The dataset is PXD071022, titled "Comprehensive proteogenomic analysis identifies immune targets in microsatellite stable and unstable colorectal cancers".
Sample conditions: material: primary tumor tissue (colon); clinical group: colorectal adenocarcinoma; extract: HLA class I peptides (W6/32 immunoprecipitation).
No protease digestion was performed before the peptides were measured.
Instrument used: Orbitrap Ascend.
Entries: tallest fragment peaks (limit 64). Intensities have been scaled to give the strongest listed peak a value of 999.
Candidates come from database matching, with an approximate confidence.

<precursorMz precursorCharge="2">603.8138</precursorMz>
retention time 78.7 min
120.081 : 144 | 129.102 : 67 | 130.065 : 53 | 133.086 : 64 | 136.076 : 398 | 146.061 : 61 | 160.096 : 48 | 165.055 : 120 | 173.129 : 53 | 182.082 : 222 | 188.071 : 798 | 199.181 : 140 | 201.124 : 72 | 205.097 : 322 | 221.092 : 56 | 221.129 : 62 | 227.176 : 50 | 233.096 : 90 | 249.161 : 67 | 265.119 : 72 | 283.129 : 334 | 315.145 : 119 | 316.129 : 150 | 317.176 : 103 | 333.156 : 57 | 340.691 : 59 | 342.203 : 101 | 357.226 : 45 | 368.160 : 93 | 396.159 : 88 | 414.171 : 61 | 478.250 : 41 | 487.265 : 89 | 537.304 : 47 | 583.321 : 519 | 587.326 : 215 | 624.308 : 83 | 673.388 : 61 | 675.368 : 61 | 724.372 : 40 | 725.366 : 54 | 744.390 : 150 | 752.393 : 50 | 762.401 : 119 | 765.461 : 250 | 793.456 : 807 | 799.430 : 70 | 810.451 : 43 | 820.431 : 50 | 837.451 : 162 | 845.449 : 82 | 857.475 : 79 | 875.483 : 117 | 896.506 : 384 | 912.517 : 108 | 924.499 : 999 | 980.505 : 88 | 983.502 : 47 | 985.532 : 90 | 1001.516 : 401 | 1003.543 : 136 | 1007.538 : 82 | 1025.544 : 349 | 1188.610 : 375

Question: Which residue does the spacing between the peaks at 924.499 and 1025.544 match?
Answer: Here the gap is 101.045, a match for threonine (T) with its residue mass of 101.048.

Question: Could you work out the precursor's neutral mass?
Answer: (m/z − 1.00728) × 2 = 1205.613 Da.

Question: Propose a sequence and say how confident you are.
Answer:
1) RSLPEPLMTY, confident

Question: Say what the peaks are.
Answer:
136.08 → immonium Y
182.08 → y1
265.12 → y2-18
283.13 → y2
340.69 → b6^2
357.23 → b3
396.16 → y3-18
414.17 → y3
583.32 → b5
624.31 → y5
765.46 → a7
793.46 → b7
896.51 → a8
924.50 → b8
1007.54 → b9-18
1025.54 → b9
Probable co-eluting peptide: TTKGSSISIQW (2+), giving y1 205.10, y2 333.16, b7 675.37, b8 762.40, b9 875.48, b10 1003.54